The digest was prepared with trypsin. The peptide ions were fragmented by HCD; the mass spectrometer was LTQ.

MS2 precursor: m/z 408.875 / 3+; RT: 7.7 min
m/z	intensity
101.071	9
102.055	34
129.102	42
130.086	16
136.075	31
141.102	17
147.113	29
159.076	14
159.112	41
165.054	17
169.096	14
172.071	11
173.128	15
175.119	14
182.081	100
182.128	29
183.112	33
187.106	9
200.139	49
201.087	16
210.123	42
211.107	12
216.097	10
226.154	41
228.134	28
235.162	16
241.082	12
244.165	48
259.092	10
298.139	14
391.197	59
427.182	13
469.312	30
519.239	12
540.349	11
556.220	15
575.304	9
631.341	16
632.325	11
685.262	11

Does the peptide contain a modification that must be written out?
No, nothing to report.

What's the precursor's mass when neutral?
First m/z − 1.00728, then × 3: 1223.603 Da.

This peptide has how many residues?
Its length is 11 residues.

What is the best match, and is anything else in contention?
{"PAEEEEAPKPK": 0.99}

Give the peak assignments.
102.055	immonium E
129.102	y1-H2O
130.086	y1-NH3
141.102	a2
147.113	y1
169.096	b2
226.154	y2-H2O
235.162	y4²⁺
244.165	y2
298.139	b3
427.182	b4
469.312	y4
540.349	y5
556.220	b5
685.262	b6

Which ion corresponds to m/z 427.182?
What appears at m/z 427.182 is b4, namely the first 4 residues (PAEE), charge 1+.

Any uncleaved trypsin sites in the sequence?
None present.

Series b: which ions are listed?
b2, b3, b4, b5 and b6.

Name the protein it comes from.
Probable elongation factor 1-gamma 2 (At1g57720, Q9FVT2), residues 242 to 252; the same sequence is also encoded elsewhere (other genes: 3).